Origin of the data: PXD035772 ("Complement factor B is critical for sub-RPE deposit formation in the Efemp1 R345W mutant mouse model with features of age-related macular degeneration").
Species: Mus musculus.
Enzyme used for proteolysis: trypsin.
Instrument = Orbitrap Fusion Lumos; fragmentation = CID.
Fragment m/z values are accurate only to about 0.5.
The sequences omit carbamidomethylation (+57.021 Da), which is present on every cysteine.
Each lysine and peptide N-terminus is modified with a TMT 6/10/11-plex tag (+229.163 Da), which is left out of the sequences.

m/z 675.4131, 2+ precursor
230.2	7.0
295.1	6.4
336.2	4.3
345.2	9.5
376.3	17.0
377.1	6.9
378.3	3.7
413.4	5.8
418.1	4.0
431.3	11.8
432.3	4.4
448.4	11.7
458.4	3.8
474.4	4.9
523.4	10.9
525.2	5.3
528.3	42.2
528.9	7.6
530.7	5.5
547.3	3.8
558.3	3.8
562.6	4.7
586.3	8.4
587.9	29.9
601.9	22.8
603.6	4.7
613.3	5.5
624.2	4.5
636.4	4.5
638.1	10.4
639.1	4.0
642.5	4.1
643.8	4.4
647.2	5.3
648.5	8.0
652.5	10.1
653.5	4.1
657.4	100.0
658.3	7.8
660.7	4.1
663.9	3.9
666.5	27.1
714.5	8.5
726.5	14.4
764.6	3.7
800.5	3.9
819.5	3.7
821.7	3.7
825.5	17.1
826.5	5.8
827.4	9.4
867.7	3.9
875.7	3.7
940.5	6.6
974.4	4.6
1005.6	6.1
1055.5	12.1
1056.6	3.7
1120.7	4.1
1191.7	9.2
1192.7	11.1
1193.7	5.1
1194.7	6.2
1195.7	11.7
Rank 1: DLQQLFK
Certainty: 90%
Observed mass: 1348.812 Da | Residues whose order the peaks leave open: none
Marked peaks:
230.2	7.0 "?"
295.1	6.4 "?"
336.2	4.3 "?"
345.2	9.5 "b(1)"
376.3	17.0 "y(1)"
377.1	6.9 "?"
378.3	3.7 "?"
413.4	5.8 "?"
418.1	4.0 "?"
431.3	11.8 "?"
432.3	4.4 "?"
448.4	11.7 "?"
458.4	3.8 "b(2)"
474.4	4.9 "?"
523.4	10.9 "y(2)"
525.2	5.3 "?"
528.3	42.2 "?"
528.9	7.6 "?"
530.7	5.5 "?"
547.3	3.8 "?"
558.3	3.8 "a(3)"
562.6	4.7 "?"
586.3	8.4 "b(3)"
587.9	29.9 "?"
601.9	22.8 "?"
603.6	4.7 "?"
613.3	5.5 "?"
624.2	4.5 "?"
636.4	4.5 "y(3)"
638.1	10.4 "?"
639.1	4.0 "?"
642.5	4.1 "?"
643.8	4.4 "?"
647.2	5.3 "?"
648.5	8.0 "?"
652.5	10.1 "?"
653.5	4.1 "?"
657.4	100.0 "?"
658.3	7.8 "?"
660.7	4.1 "?"
663.9	3.9 "?"
666.5	27.1 "precursor-H2O 2+"
714.5	8.5 "b(4)"
726.5	14.4 "?"
764.6	3.7 "y(4)"
800.5	3.9 "?"
819.5	3.7 "?"
821.7	3.7 "?"
825.5	17.1 "?"
826.5	5.8 "?"
827.4	9.4 "b(5)"
867.7	3.9 "?"
875.7	3.7 "?"
940.5	6.6 "?"
974.4	4.6 "b(6)"
1005.6	6.1 "y(6)"
1055.5	12.1 "?"
1056.6	3.7 "?"
1120.7	4.1 "?"
1191.7	9.2 "?"
1192.7	11.1 "?"
1193.7	5.1 "?"
1194.7	6.2 "?"
1195.7	11.7 "?"